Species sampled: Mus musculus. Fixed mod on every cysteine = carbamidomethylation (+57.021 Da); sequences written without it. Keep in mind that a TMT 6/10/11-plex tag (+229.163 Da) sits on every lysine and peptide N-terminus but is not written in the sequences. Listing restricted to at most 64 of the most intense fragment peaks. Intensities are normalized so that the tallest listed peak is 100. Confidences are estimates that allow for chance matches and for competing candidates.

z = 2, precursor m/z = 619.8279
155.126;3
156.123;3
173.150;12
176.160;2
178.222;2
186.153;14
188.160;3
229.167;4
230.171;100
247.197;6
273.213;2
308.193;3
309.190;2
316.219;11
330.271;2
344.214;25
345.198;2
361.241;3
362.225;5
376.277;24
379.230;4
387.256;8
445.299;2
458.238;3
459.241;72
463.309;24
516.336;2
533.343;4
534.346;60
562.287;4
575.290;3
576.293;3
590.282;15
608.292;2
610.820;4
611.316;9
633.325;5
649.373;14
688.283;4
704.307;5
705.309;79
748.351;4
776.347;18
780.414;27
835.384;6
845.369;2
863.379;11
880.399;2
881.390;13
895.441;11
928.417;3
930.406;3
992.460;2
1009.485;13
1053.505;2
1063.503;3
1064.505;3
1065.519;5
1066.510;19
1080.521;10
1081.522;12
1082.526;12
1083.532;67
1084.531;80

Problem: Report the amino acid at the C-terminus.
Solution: Lysine, i.e. K.

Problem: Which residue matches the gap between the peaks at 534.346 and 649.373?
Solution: Gap: 115.027 | Match: asparagine (N) with deamidation | Residue mass: 115.027

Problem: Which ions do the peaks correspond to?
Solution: y1+ +K at 376.277, y2+ +S at 463.309, y3+ +A at 534.346, y4+ +N(+0.98) at 649.373, y5+ +M at 780.414, y6+ +D at 895.441, b1+ +N at 344.214, b2+ +D at 459.241, b3+ +M at 590.282, b4+ +N(+0.98) at 705.309, b5+ +A at 776.347, b6+ +S at 863.379, y2-H2O+ at 445.299, y3-H2O+ at 516.336, b4-NH3+ at 688.283, b6-H2O+ at 845.369, a1+ at 316.219, a3+ at 562.287, a5+ at 748.351, a6+ at 835.384, precursor-H2O++ at 610.820, precursor-NH3++ at 611.316, cleaved tag at 230.171

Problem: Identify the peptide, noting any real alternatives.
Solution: NDMN(+0.98)ASK (confidence 99%)